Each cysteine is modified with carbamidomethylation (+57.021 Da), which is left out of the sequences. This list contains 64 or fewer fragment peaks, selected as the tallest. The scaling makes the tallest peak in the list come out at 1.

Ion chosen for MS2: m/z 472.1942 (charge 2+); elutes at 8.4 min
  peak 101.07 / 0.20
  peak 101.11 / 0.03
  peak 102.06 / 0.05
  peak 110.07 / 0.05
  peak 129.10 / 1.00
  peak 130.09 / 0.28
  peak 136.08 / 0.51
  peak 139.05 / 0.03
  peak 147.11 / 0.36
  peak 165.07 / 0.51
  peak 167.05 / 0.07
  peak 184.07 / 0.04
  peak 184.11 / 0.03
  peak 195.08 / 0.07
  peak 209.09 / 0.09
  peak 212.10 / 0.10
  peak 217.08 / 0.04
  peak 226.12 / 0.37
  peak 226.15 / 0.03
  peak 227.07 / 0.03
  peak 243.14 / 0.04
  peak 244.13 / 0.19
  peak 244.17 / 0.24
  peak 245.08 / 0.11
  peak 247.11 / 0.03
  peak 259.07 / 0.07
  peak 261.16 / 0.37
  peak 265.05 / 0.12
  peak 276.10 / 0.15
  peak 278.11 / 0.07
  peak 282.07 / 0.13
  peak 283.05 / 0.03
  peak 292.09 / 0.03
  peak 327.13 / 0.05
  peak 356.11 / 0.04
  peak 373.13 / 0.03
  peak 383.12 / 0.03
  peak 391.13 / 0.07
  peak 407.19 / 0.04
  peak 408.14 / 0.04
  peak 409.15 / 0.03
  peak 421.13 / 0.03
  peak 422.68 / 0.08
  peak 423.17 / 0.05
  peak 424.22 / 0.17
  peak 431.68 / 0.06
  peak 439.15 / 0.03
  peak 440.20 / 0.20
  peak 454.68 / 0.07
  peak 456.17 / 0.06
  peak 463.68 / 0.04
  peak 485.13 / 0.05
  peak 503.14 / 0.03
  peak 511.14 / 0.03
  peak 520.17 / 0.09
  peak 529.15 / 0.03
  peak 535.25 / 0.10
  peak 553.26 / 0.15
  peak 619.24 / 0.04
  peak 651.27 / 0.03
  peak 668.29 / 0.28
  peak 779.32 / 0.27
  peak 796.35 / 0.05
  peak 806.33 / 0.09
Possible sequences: {"M(ox)QDEYNK": "99%"}
PTMs: oxidation on M1; Molecular formula: C38H58N10O16S; Monoisotopic mass: 942.3753 Da; Precursor error: -1.5 ppm; Matched intensity: 68%; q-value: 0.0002; Peptide ends: one end was not made by the enzyme; Stretches of unproven order: none
Ions assigned: y1 at 147.11; y2 at 261.16; y3 at 424.22; y4 at 553.26; y5 at 668.29; y6 at 796.35; b2 at 276.10; b3 at 391.13; b4 at 520.17; y1-H2O at 129.10; y1-NH3 at 130.09; y2-H2O at 243.14; y2-NH3 at 244.13; y3-NH3 at 407.19; y4-H2O at 535.25; y5-NH3 at 651.27; y6-NH3 at 779.32; b2-CH4SO at 212.10; b2-NH3 at 259.07; b3-CH4SO at 327.13; b4-CH4SO at 456.17; b4-NH3 at 503.14; b5-CH4SO at 619.24; prec-CH4SO^2 at 440.20; prec-NH3^2 at 463.68; DE-CO internal at 217.08; DE-H2O internal at 227.07; DE internal at 245.08; YN internal at 278.11; QDE internal at 373.13; DEY internal at 408.14; Imm-Q at 101.07; Imm-K at 101.11; Imm-E at 102.06; Imm-Y at 136.08

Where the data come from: The proteins had been digested by trypsin. Instrument and fragmentation method: Q Exactive HF, HCD.